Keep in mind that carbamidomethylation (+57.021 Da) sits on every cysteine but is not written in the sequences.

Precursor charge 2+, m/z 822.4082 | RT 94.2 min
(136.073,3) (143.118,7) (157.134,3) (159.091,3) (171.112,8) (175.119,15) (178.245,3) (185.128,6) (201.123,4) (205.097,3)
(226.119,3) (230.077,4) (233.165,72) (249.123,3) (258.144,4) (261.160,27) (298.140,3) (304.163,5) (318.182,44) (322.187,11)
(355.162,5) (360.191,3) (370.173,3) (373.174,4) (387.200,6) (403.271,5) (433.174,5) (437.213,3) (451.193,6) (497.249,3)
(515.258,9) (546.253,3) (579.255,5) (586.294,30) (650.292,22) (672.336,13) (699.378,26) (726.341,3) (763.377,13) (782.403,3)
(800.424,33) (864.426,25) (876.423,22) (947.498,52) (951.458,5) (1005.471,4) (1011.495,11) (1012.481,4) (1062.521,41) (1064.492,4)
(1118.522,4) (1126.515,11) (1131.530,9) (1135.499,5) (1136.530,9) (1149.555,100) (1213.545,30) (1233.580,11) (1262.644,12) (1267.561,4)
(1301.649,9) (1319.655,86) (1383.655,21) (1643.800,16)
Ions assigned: 175.119 (y1 +R); 304.163 (y2 +E); 451.193 (y3 +M[Oxidation]); 579.255 (y4 +Q); 650.292 (y5 +A); 763.377 (y6 +I); 864.426 (y7 +T); 1011.495 (y8 +F); 1126.515 (y9 +D); 1213.545 (y10 +S); 1383.655 (y12 +GL); 261.160 (b2 +FI); 318.182 (b3 +G); 387.200 (y3-64); 515.258 (y4-64); 586.294 (y5-64); 699.378 (y6-64); 800.424 (y7-64); 947.498 (y8-64); 497.249 (y8-18^2); 1062.521 (y9-64); 1149.555 (y10-64); 1262.644 (y11-64); 1319.655 (y12-64); 233.165 (a2); 1643.800 (prec); 258.144 (internal GLS); 373.174 (internal GLSD)
Leading candidate: FIGLSDFTIAQM[Oxidation]ER
Posterior probability: 99%
Elemental formula: C73H114N18O23S
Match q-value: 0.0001
Measured neutral mass: 1642.802 Da

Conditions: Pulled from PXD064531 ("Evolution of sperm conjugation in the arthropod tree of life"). The sample: organism: Cuerna striata; material: spermatostyles (pooled from several males); extract: SDS-PAGE gel slice, in-gel tryptic digest; fraction: gel slice 3. For digestion, trypsin was used. The mass spectrometer was Orbitrap Fusion Lumos.